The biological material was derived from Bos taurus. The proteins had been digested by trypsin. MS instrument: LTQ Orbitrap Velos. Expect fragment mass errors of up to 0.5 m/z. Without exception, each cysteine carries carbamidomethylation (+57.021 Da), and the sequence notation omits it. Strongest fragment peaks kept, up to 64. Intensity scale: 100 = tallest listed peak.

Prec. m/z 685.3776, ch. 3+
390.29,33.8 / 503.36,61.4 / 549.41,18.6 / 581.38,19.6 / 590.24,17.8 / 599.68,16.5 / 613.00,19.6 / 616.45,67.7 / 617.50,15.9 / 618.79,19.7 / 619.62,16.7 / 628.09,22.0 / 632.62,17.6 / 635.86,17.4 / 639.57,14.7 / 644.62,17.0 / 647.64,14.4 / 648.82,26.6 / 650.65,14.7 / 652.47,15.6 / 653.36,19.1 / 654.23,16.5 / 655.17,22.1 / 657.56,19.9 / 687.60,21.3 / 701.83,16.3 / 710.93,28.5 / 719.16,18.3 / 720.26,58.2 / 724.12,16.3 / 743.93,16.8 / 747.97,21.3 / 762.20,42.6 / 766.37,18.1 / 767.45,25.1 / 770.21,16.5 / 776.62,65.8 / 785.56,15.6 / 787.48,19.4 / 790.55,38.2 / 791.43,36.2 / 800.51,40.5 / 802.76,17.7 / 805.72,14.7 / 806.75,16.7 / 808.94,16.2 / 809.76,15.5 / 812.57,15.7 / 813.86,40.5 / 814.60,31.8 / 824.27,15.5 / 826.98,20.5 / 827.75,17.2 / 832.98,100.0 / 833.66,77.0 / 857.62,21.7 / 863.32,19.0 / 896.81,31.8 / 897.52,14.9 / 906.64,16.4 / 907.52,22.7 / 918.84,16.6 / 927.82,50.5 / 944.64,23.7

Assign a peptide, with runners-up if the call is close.
SLETEHKALTSGLALLQSR
Posterior probability: 0.99

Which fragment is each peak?
390.29 -> y3 | 503.36 -> y4 | 599.68 -> b11 2+ | 616.45 -> y5 | 617.50 -> y5 isotope | 628.09 -> b12 2+ | 687.60 -> y6 | 720.26 -> b14 2+ | 747.97 -> y14 2+ | 776.62 -> b15 2+ | 800.51 -> y7 | 812.57 -> y15 2+ | 832.98 -> b16 2+ | 857.62 -> y8 | 863.32 -> y16 2+ | 927.82 -> y17 2+ | 944.64 -> y9

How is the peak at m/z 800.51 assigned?
It is y7 at m/z 800.51: the last 7 residues (LALLQSR), charge 1+.